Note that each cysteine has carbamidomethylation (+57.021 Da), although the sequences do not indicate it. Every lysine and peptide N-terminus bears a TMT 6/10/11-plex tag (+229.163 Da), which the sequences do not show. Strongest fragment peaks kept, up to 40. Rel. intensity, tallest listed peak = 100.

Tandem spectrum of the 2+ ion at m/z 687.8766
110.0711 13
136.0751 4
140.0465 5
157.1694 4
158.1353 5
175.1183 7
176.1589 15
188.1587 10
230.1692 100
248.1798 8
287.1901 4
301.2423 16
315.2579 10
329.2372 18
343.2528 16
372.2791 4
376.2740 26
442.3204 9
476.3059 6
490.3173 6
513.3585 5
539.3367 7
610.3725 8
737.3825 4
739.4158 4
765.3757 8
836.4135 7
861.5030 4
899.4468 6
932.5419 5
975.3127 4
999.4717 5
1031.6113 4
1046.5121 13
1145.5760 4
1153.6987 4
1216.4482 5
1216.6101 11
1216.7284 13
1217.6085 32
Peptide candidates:
#1 VFCEAYK 99%
Mods: only the fixed ones
Chemical formula: C58[13C]8H101N11[15N]2O16S
Calculated monoisotopic mass: 1373.7419 Da
Precursor mass error: -2.4 ppm
Backbone bonds with an ion: 6 of 6
Measured neutral mass: 1373.739 Da
Matched peaks:
- 230.17: intact tag
- 376.27: y1
- 329.24: b1
- 301.24: a1
- 1046.51: y6
- 765.38: b4
- 610.37: y3
- 539.34: y2
- 836.41: b5
- 899.45: y5
- 476.31: b2
- 999.47: b6
- 739.42: y4
- 136.08: imm Y
- 737.38: a4

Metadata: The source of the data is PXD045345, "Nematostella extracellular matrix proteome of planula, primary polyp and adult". Sampled organism(s): Nematostella vectensis. Conditions of this sample: material: decellularized mesoglea (extracellular matrix). The enzyme used for digestion was trypsin. MS/MS acquired on Q Exactive.